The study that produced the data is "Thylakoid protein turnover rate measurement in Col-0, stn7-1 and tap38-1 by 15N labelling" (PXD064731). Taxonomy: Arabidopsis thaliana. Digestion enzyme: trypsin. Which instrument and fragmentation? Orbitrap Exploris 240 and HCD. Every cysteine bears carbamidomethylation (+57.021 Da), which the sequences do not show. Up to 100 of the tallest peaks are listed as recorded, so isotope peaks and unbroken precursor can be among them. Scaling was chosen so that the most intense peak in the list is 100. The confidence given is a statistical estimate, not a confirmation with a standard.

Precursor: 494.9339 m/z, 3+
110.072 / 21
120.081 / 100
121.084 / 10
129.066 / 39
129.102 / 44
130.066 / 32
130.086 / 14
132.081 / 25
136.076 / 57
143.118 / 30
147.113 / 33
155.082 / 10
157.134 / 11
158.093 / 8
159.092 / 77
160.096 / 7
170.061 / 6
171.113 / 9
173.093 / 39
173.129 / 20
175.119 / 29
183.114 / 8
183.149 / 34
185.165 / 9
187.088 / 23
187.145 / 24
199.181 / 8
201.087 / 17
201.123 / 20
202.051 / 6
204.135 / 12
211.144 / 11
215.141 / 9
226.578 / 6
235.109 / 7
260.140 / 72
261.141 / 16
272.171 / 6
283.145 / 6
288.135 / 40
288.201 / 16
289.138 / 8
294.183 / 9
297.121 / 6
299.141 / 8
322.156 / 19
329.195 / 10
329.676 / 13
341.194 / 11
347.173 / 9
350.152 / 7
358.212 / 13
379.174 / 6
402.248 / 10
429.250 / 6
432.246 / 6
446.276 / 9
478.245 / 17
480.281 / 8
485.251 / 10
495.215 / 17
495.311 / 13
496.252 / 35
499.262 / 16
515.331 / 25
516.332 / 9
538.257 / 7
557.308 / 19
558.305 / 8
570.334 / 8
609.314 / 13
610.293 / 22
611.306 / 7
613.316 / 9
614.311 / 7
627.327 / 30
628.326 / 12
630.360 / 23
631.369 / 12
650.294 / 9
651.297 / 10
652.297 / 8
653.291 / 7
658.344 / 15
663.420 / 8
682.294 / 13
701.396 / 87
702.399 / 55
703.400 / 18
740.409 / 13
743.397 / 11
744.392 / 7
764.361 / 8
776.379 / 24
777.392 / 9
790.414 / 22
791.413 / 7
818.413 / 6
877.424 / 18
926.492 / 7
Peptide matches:
- PIFAQWIQSAHGK - 99%
Calculated monoisotopic mass: 1481.7779 Da
Precursor error: +1.3 ppm
Measured neutral mass: 1481.780 Da
Order taken from the database: P1-I2, S9-A10
Peak annotations: 120.081 immonium F | 159.092 immonium W | 129.102 y1-H2O | 183.149 a2 | 147.113 y1 | 627.327 y6 | 610.293 y6-NH3 | 110.072 immonium H | 557.308 b5 | 499.262 y5 | 130.086 y1-NH3 | 609.314 y6-H2O | 358.212 b3 | 740.409 y7 | 204.135 y2 | 628.326 y6 M+1 | 341.194 y3 | 211.144 b2 | 743.397 b6 | 121.084 immonium F M+1 | 347.173 int. FAQ | 926.492 y8 | 160.096 immonium W M+1 | 429.250 b4